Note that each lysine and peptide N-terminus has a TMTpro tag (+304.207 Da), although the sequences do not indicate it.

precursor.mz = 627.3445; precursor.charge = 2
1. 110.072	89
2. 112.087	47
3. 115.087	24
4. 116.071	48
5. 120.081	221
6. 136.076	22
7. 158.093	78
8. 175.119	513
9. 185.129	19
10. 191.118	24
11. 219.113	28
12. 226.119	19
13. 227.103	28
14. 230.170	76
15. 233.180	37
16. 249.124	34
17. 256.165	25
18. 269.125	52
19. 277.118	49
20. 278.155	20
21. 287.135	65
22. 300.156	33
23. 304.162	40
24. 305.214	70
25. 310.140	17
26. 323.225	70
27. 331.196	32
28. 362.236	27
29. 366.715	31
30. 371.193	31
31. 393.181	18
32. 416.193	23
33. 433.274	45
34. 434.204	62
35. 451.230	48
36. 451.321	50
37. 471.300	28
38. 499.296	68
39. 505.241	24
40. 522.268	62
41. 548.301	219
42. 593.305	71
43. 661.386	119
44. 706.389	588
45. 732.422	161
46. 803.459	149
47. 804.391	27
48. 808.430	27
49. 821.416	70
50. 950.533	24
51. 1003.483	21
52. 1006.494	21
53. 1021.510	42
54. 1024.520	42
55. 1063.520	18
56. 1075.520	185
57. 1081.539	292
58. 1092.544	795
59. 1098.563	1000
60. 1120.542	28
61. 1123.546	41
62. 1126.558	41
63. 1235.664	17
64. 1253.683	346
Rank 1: QDLAAFER
How sure: secure
Precursor error: +0.6 ppm
Share of listed intensity explained: 47%
Bonds covered: 7 of 7
Organism: Homo sapiens
Measured neutral mass: 1252.674 Da
Marked peaks:
imm R-NH3	112.09
imm F	120.08
y1-NH3	158.09
y1	175.12
LAA internal	256.17
y2-NH3	287.14
DLA internal	300.16
y2	304.16
cleaved tag	305.21
DLAA internal	371.19
b1	433.27
y3-NH3	434.20
y3	451.23
y4-NH3	505.24
y4	522.27
b2	548.30
y5	593.31
b3	661.39
y6	706.39
b4	732.42
b5	803.46
y7-NH3	804.39
y7	821.42
b6	950.53
prec	1253.68

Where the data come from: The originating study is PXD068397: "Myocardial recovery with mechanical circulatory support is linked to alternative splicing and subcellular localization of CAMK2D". Sample species: Homo sapiens. Proteolysis: trypsin. Instrument of acquisition: Q Exactive HF-X. The software merged each recognised isotope cluster into one peak at charge 1.